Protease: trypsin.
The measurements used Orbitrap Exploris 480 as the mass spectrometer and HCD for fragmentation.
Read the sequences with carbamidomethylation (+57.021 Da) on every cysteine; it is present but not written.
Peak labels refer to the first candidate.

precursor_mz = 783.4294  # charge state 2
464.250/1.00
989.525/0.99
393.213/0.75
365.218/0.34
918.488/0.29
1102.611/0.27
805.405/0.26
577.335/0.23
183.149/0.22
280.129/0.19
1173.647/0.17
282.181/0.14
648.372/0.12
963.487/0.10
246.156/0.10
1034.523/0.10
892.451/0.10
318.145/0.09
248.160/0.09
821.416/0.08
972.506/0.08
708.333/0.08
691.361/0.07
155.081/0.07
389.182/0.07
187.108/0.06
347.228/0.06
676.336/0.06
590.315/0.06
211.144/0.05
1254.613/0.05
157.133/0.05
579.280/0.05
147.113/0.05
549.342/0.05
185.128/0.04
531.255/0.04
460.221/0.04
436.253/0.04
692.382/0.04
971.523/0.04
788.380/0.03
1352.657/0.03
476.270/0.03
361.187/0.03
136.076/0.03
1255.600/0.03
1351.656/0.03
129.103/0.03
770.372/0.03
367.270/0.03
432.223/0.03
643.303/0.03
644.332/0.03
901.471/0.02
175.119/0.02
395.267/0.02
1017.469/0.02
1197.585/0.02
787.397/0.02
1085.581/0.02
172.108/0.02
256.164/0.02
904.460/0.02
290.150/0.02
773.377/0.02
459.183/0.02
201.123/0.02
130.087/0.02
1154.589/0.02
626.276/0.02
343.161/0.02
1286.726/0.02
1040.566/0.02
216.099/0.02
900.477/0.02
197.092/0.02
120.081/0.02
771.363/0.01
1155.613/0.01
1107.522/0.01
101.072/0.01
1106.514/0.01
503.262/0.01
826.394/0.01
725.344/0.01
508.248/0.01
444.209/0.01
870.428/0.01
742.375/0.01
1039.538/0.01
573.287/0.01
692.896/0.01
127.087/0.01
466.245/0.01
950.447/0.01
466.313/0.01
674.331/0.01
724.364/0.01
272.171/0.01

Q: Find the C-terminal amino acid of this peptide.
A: K, lysine.

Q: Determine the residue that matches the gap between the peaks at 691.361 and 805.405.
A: Gap of 114.044 observed, consistent with residue mass 114.043 for asparagine (N).

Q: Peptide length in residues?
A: 15 residues long.

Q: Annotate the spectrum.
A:
147.113 → y1
248.160 → y2
347.228 → y3
476.270 → y4
590.315 → y5
691.361 → y6
805.405 → y7
918.488 → y8
989.525 → y9
1102.611 → y10
1173.647 → y11
1286.726 → y12
280.129 → b3
393.213 → b4
464.250 → b5
577.335 → b6
648.372 → b7
129.103 → y1-H2O
130.087 → y1-NH3
573.287 → y5-NH3
674.331 → y6-NH3
787.397 → y7-H2O
788.380 → y7-NH3
900.477 → y8-H2O
971.523 → y9-H2O
972.506 → y9-NH3
1085.581 → y10-NH3
155.081 → a2
365.218 → a4
436.253 → a5
549.342 → a6
157.133 → int IA-CO
183.149 → int PI-CO
185.128 → int IA
201.123 → int VT
211.144 → int PI
216.099 → int NT
256.164 → int AIA
282.181 → int API
343.161 → int NEV
395.267 → int PIAI
444.209 → int TNEV
459.183 → int NTNE
101.072 → Imm-Q

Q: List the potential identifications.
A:
1) (pyro)-QAPIAIALNTNEVTK: confident, 99%
Probably mixed in: DVPGYAAALEAFDAR [z=2] - y1 175.119, y2 246.156, y4 508.248, y6 708.333, y7 821.416, y8 892.451, y9 963.487, y10 1034.523, y11 1197.585, y12 1254.613, y13 1351.656